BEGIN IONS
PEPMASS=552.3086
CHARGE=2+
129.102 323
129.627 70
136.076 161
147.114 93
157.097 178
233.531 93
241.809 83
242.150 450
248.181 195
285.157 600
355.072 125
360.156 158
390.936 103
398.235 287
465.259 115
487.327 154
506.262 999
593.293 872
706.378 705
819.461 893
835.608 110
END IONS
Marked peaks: 147.114 -> y1 +K; 506.262 -> y4 +PFD; 593.293 -> y5 +S; 706.378 -> y6 +L; 819.461 -> y7 +L; 157.097 -> b1 +[Carbamyl]-L; 285.157 -> b2 +Q; 398.235 -> b3 +L; 465.259 -> y8-H2O²⁺; 129.102 -> a1; 242.150 -> internal QL; 360.156 -> internal PFD
Proposed sequence: [Carbamyl]-LQLLSPFDK (0.90)
Mods: carbamylation on the N-terminus
Explained intensity: 84%
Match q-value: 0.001
From protein: Aconitate hydratase, mitochondrial (LOC113494725, A0A7E5VL02)
Protein positions: 571-579
Species: Trichoplusia ni
Precursor neutral mass: 1102.603 Da

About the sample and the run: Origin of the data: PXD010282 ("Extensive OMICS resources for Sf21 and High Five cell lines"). The study covers Spodoptera frugiperda and Trichoplusia ni. Recorded for this sample: strain: High Five; material: cells; extract: tryptic peptides, high pH reversed-phase prefractionated; method: MaxQuant Andromeda peak list, HCD FTMS. Proteins were digested with trypsin. Fragments with a clear isotope pattern were recalculated as singly charged ions.